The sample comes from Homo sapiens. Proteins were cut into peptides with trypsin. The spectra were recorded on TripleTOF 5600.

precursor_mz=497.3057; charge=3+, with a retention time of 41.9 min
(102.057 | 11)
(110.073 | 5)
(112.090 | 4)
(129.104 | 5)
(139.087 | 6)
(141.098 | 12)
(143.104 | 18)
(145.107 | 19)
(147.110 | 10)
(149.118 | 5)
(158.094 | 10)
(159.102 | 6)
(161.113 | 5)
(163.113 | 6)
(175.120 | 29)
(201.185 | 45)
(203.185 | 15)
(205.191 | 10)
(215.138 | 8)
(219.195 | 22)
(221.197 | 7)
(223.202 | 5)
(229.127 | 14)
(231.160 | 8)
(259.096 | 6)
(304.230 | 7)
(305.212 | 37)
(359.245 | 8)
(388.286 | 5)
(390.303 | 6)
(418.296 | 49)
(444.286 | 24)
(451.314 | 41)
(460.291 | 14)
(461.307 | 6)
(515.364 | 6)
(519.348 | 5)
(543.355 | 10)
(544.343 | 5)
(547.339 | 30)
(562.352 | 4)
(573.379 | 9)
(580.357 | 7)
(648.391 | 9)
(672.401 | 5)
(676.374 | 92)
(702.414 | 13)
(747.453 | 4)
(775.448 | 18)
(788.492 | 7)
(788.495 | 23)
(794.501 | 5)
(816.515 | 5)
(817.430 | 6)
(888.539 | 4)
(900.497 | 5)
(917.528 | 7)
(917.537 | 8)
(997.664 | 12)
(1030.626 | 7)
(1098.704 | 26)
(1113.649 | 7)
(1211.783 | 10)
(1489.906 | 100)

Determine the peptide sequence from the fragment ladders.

The neutral mass calculated from the precursor m/z 497.3057 and charge 3+ is 1488.895 Da.

y series, C-terminal residue first, counted from water plus a proton (19.018):
y1 175.120: +156.102 = R
y3 359.245: +184.125 = a gap consistent with A + L/I
y4 460.291: +101.046 = T
y5 573.379: +113.088 = L/I
y6 702.414: +129.035 = E
y7 817.430: +115.016 = D
MH+ minus the last y ion: 672.47 = an unresolved gap

b series, read from the N-terminus, beginning at a proton (1.007):
b1 461.307: +460.300 = R with the terminal +304.21
b? 788.492: +327.185 = an unresolved gap
b? 917.537: +129.045 = E
b? 1030.626: +113.089 = L/I

From b 461.307, y 817.430 and the neutral mass: 212.17 = an unresolved gap

So far the sequence reads (itraq8)-R(212.17 Da)DELT(184.125 Da)R, with masses in place of the unread parts. I and L are not distinguished.

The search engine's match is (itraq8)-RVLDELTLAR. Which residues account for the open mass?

Gap 212.17 -> VL (212.152)
Gap 184.125 -> LA (184.121)
Whole peptide: calculated 1488.893 Da, measured 1488.895.

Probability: 99%
Assigned peaks:
- 102.057: Imm-E
- 158.094: y1-NH3
- 175.120: y1
- 229.127: y2-NH3
- 231.160: b1^2
- 305.212: cleaved tag
- 359.245: y3
- 460.291: y4
- 461.307: b1
- 543.355: b2-NH3
- 573.379: y5
- 702.414: y6
- 788.492: b4
- 817.430: y7
- 900.497: b5-NH3
- 917.537: b5
- 1030.626: b6
- 1113.649: b7-H2O
- 1489.906: precursor